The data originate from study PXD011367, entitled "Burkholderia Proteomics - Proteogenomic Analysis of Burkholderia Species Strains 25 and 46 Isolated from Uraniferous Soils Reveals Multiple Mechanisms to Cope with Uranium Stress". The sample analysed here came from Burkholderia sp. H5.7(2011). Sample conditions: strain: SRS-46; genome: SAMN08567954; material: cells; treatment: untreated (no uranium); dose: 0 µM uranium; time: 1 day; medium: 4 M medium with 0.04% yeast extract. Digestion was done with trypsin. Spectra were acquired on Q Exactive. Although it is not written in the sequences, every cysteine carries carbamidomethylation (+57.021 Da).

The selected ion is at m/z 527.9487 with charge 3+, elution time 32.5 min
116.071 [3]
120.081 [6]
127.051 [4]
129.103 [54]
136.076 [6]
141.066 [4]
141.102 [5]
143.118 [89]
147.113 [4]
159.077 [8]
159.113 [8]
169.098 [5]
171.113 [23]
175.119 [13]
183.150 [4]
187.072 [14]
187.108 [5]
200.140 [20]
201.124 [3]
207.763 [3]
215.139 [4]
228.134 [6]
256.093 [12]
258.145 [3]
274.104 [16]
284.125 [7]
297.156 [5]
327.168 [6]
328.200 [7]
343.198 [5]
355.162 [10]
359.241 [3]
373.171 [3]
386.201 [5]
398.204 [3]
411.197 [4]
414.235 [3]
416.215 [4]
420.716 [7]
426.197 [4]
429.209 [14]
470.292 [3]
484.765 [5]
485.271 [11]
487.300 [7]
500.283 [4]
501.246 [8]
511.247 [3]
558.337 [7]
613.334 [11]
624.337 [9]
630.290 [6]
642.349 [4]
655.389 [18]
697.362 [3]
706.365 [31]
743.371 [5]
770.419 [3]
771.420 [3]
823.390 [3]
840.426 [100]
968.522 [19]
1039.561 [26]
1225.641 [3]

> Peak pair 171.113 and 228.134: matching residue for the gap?
The residue matching the gap of 57.021 is glycine (G), residue mass 57.021.

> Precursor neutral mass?
1580.824 Da, from (m/z − 1.00728) × 3.

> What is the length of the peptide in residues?
Residue count: 14.

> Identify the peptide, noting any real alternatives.
AVGESVAKPLEYYR
Confidence: confident

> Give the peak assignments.
175.119 -> y1, 501.246 -> y3, 630.290 -> y4, 743.371 -> y5, 840.426 -> y6, 420.716 -> y6^2+, 968.522 -> y7, 484.765 -> y7^2+, 1039.561 -> y8, 613.334 -> y10^2+, 706.365 -> y12^2+, 171.113 -> b2, 228.134 -> b3, 697.362 -> y12-H2O^2+, 426.197 -> b5-H2O, 143.118 -> a2, 200.140 -> a3, 159.077 -> internal GE-CO, 159.113 -> internal SV-CO, 169.098 -> internal SV-H2O, 187.072 -> internal GE, 187.108 -> internal SV, 256.093 -> internal GES-H2O, 258.145 -> internal SVA, 274.104 -> internal GES, 373.171 -> internal VGES, 136.076 -> imm(Y)

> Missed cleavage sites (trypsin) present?
Count: 0.

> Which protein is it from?
UDP-glucose 4-epimerase (WK57_04325, A0AA40RAS5, Burkholderia ubonensis), residues 89 to 102 (shared; other genes: 5).